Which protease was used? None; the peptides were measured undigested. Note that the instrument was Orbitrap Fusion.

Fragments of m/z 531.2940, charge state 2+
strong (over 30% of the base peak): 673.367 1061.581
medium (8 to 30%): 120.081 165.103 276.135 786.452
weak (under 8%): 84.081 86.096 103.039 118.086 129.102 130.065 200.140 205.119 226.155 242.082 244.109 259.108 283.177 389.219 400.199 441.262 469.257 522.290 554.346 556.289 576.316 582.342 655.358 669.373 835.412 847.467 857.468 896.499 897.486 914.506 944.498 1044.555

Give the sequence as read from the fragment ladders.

Taking the precursor at m/z 531.2940 with its charge of 2+, we get a neutral mass of 1060.573 Da.

We read the y series from the C-terminus, starting from water plus a proton (19.018):
y1 118.086: +99.068 = V
y2 205.119: +87.033 = S
y ion 576.316: +371.197 = a gap, not read here
y ion 673.367: +97.051 = P
y ion 786.452: +113.085 = L/I
y ion 914.506: +128.054 = Q
MH+ minus the last y ion: 147.07 = F

Beginning at a proton (1.007), read the b ions from the N-terminus:
b2 276.135: +275.128 = a gap that may be F + Q, or K + M(+15.99) (this step gives no order)
b3 389.219: +113.084 = L/I
b ion 857.468: +468.249 = a gap, not read here
b ion 944.498: +87.030 = S
Going from the last b ion to the whole peptide (MH+ minus water): 99.07 = V

Together the steps give FQLP{371.197}SV, with each open stretch written as its mass. Leu and Ile weigh the same, so both are written L.

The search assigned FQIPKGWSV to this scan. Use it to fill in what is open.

KGW weighs 371.196, for the gap of 371.197.
Total: 1060.571 Da calculated, 1060.573 Da from the precursor.

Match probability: 99%
Interpreted peaks:
mz,ion
84.081,imm. K-NH3
86.096,imm. L/I
118.086,y1
120.081,imm. F
205.119,y2
226.155,int. PK
244.109,int. GW
259.108,b2-NH3
276.135,b2
283.177,int. PKG
389.219,b3
469.257,int. PKGW
522.290,precursor-H2O^2+
556.289,int. PKGWS
576.316,y5
655.358,y6-H2O
673.367,y6
786.452,y7
857.468,b7
896.499,y8-H2O
897.486,y8-NH3
914.506,y8
944.498,b8
1061.581,precursor